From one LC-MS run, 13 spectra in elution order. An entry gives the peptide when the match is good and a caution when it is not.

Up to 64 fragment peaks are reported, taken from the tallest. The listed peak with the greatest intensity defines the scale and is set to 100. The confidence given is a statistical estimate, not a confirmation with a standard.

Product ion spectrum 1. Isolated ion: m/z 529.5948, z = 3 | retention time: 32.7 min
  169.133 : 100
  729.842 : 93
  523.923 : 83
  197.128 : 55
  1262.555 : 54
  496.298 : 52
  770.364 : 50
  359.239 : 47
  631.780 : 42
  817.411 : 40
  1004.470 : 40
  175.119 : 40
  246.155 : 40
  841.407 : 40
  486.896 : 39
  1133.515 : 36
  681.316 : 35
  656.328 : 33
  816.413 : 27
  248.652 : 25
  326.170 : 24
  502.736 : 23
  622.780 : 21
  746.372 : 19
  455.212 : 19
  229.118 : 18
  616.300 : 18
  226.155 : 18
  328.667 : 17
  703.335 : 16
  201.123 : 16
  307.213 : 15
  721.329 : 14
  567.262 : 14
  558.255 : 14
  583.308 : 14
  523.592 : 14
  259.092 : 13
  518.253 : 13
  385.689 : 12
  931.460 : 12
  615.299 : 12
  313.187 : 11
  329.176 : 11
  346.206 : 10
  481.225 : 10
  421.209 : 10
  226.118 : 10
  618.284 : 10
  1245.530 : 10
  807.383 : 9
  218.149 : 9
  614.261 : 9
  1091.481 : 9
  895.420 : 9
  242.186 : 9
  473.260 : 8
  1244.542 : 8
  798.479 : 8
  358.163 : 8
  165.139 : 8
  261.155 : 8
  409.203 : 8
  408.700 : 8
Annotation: none made
Top hit: no reliable match
Observed mass: 1585.763 Da

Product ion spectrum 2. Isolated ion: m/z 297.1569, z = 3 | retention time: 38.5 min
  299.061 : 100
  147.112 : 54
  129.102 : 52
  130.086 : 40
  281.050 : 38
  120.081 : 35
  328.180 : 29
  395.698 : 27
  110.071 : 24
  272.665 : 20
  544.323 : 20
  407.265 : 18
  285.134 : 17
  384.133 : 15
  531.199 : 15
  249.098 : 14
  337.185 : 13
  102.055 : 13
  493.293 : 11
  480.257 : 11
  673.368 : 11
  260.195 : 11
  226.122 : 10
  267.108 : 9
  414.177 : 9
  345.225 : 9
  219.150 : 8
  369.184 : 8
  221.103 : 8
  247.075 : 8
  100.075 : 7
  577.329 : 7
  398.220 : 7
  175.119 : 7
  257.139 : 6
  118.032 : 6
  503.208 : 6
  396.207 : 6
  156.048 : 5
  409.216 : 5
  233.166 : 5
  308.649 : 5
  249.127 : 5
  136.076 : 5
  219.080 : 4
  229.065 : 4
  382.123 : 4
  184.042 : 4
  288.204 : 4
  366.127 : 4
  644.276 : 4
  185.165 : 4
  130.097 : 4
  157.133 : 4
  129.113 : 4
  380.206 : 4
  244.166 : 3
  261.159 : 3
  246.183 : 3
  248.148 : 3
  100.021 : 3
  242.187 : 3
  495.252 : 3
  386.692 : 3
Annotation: none made
Top hit: no peptide assigned
Observed mass: 888.449 Da

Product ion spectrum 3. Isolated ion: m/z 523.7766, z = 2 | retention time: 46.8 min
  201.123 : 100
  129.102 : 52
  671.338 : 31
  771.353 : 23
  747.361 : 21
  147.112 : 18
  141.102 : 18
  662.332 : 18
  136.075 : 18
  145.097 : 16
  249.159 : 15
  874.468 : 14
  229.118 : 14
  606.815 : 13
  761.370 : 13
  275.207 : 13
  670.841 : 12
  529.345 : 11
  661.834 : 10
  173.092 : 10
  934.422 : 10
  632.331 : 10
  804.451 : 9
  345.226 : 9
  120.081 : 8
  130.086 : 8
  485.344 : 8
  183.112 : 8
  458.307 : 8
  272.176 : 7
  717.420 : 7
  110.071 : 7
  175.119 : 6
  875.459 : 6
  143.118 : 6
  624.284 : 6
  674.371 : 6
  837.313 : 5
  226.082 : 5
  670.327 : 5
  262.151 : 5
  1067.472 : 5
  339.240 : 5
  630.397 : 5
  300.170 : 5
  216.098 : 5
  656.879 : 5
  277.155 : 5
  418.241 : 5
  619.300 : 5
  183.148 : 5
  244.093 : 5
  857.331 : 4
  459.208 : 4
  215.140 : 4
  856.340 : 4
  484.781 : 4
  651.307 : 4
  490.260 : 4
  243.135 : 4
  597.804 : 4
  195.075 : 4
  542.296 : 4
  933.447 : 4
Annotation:
145.097,a2+
173.092,b2+
175.119,y1+
262.151,y2+
632.331,y5+
761.370,y6+
874.468,y7+
Top hit: TALEEQLSR (prob. 0.75); or none of these (prob. 0.25)
Observed mass: 1045.539 Da

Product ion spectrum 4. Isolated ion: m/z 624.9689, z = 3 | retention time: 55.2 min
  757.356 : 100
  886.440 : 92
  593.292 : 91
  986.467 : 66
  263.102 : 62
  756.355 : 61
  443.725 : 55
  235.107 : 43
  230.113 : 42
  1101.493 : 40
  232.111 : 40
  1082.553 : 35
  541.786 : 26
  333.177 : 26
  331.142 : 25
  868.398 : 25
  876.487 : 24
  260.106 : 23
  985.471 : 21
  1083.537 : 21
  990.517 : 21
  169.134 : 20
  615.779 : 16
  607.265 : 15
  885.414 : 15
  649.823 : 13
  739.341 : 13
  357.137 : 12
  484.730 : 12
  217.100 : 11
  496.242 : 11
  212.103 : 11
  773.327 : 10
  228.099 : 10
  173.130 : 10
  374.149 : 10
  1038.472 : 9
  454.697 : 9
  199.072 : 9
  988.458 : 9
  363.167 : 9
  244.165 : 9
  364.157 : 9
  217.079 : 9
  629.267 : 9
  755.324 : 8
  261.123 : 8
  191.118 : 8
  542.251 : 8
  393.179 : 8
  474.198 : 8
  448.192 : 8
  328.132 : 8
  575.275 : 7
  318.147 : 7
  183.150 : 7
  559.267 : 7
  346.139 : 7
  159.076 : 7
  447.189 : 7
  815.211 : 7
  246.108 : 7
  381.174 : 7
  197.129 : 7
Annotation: none made
Top hit: no confident match
Observed mass: 1871.885 Da

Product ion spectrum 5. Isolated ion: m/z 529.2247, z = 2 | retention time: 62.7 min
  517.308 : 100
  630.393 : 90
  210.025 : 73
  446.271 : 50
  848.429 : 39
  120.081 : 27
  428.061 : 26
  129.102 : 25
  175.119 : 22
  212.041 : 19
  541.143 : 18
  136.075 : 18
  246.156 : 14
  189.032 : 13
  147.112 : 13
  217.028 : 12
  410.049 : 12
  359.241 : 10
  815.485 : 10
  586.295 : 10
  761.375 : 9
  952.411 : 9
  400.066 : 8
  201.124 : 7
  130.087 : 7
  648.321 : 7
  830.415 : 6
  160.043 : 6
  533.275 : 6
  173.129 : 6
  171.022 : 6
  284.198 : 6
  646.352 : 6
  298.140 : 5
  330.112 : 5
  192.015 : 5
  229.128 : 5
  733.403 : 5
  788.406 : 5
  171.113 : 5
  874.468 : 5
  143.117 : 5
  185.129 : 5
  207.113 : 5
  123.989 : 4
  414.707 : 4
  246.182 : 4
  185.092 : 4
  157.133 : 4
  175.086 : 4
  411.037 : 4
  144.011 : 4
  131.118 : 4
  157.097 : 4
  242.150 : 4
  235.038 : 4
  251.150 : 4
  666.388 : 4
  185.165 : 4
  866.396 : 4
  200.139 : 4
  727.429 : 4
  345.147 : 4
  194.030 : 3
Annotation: none made
Top hit: not identified
Observed mass: 1056.435 Da

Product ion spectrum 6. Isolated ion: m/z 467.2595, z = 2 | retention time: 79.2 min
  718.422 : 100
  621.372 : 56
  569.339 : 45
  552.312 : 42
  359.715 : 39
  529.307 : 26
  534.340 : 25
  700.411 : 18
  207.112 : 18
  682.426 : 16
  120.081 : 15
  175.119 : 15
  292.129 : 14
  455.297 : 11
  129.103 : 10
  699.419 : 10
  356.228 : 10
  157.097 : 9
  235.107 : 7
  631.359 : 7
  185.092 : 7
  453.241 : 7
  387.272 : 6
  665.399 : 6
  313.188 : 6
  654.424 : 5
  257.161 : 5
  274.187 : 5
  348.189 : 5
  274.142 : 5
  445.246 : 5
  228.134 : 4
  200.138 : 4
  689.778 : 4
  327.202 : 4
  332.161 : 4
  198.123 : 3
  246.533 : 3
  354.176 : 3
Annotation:
120.081,imm F
175.119,y1+
207.112,a2+
235.107,b2+
292.129,b3+
313.188,y6-NH3++
529.307,y5+
699.419,y7+
Top hit: SFGLPSIGR (prob. 0.45); or none of these (prob. 0.55)
Observed mass: 932.504 Da
Probable second peptide in the scan: KQVVNIPSFIVR (3+, m/z 467.28): b2+ 257.161, y2+ 274.187, b3+ 356.228, y3+ 387.272, b4+ 455.297, y4+ 534.340, b5+ 569.339, y5+ 621.372, b6+ 682.426, y6+ 718.422

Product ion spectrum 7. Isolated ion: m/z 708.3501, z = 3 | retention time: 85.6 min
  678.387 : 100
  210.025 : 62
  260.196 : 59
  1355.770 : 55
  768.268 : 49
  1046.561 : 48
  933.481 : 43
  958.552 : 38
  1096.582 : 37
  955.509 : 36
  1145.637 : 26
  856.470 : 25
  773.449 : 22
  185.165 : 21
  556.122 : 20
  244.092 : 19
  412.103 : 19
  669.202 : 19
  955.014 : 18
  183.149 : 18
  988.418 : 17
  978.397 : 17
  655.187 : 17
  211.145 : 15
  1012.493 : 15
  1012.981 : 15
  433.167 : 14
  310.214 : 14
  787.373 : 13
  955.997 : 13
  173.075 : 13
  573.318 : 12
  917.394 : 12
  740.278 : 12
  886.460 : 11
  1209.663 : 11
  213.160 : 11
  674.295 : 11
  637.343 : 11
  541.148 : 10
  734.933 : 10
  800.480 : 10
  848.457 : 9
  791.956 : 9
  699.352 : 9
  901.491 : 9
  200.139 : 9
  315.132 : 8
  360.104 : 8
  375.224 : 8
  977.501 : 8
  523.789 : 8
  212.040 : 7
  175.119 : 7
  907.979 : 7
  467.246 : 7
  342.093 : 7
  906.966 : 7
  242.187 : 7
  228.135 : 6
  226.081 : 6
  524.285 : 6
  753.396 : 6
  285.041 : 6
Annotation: none made
Top hit: none found
Observed mass: 2122.028 Da

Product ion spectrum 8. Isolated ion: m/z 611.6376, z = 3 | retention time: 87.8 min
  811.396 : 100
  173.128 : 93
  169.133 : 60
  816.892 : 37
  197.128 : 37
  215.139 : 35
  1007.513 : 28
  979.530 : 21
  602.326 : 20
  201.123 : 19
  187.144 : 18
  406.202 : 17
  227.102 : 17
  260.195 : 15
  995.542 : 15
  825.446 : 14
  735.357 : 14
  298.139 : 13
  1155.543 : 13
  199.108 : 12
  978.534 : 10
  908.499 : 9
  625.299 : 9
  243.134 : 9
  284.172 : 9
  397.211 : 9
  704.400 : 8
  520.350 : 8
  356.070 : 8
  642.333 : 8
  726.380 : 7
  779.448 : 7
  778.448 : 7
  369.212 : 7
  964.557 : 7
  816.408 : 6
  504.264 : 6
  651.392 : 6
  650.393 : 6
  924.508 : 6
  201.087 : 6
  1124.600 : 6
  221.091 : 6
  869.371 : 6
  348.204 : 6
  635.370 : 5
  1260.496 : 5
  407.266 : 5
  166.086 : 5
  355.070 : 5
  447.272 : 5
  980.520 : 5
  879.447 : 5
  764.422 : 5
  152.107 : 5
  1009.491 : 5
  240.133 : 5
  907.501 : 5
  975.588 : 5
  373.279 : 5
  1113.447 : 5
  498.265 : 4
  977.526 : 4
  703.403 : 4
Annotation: none made
Top hit: no peptide assigned
Observed mass: 1831.891 Da

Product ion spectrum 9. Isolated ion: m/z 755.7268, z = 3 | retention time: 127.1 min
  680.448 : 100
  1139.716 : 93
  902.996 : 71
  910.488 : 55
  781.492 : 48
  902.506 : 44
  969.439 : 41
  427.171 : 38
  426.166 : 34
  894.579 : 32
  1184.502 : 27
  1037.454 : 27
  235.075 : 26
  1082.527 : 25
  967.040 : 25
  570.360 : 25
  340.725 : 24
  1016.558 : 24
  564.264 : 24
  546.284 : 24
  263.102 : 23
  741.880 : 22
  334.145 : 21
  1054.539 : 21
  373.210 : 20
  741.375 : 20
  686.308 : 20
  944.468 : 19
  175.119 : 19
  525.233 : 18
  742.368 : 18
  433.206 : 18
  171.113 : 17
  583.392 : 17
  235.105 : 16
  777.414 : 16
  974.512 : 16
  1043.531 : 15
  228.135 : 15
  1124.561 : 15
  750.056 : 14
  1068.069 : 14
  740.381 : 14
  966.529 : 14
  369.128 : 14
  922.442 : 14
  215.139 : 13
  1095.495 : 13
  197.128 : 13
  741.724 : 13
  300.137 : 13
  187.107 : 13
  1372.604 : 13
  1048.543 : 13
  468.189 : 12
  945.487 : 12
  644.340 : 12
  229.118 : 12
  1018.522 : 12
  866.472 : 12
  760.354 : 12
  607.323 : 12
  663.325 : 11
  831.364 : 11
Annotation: none made
Top hit: unidentified
Observed mass: 2264.159 Da

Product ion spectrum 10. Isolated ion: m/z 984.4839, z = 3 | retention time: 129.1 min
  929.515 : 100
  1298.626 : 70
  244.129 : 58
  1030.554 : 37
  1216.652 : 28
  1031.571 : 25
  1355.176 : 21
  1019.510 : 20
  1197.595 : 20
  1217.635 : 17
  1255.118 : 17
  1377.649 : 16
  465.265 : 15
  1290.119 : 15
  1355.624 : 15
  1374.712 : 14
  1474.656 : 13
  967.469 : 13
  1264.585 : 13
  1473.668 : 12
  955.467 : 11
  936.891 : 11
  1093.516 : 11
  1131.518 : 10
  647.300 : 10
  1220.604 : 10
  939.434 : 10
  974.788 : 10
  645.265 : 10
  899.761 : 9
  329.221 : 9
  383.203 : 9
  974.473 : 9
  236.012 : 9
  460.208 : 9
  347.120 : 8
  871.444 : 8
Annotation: none made
Top hit: no peptide assigned
Observed mass: 2950.430 Da

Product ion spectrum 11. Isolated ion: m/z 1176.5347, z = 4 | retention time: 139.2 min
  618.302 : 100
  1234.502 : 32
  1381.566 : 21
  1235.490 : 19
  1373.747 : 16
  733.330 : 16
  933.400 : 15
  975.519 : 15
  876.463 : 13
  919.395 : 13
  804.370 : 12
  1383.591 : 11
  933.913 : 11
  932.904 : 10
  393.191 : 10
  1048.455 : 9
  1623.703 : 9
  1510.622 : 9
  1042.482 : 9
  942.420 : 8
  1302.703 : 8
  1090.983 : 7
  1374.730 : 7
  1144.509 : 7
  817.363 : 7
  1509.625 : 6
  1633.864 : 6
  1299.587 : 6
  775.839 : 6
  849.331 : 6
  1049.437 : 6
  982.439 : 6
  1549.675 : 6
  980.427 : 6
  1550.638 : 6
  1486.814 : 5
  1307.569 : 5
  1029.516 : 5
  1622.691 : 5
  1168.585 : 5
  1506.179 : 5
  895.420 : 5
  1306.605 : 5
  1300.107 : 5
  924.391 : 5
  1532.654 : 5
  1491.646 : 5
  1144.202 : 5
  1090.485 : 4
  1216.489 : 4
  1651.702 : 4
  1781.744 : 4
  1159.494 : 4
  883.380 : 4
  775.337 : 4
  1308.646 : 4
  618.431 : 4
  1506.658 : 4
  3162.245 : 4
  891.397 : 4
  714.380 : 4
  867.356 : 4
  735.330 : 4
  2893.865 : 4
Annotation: none made
Top hit: not identified
Observed mass: 4702.110 Da

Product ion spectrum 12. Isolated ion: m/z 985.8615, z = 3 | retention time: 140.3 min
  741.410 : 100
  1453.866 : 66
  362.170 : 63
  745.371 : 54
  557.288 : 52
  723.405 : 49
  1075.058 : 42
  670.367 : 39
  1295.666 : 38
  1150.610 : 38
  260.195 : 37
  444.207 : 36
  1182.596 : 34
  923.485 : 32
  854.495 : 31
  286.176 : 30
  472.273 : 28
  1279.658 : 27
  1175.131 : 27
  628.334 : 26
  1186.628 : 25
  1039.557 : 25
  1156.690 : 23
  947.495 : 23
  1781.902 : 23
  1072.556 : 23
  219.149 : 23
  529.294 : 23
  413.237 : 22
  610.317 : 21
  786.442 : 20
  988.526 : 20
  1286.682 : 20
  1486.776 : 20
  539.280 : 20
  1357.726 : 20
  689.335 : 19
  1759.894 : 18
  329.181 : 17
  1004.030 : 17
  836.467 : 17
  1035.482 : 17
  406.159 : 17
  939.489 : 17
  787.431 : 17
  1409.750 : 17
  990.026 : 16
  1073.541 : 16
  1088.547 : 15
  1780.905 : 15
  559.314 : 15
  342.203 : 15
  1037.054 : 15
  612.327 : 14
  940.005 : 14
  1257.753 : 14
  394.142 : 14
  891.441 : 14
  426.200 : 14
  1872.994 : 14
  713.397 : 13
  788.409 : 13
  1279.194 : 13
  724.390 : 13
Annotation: none made
Top hit: no confident match
Observed mass: 2954.563 Da

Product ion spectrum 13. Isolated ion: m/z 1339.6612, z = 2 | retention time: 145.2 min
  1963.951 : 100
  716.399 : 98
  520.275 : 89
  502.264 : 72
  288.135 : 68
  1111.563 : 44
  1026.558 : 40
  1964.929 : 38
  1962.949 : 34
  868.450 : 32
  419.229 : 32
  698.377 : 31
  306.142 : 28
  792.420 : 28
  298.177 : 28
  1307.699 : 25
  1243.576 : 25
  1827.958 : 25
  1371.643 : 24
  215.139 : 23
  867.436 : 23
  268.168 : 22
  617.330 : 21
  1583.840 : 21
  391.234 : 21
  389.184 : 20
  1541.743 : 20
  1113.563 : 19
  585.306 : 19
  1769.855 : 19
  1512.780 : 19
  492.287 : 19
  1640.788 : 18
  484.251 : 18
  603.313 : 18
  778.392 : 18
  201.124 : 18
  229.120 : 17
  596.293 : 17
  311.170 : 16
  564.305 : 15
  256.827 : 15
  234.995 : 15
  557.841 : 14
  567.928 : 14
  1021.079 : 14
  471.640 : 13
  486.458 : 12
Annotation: none made
Top hit: unknown
Observed mass: 2677.308 Da

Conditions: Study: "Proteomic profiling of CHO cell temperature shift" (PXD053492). Sample: Cricetulus griseus. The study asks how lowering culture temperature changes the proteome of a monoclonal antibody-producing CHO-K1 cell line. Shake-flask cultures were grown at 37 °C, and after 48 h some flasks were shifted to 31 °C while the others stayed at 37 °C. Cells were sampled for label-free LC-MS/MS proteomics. Experimental condition: strain: CHO-K1 (monoclonal antibody producing); material: cells; medium: SFM-II; treatment: 37 °C (no shift). Proteins were proteolysed with trypsin. Acquisition: HCD on Orbitrap Eclipse.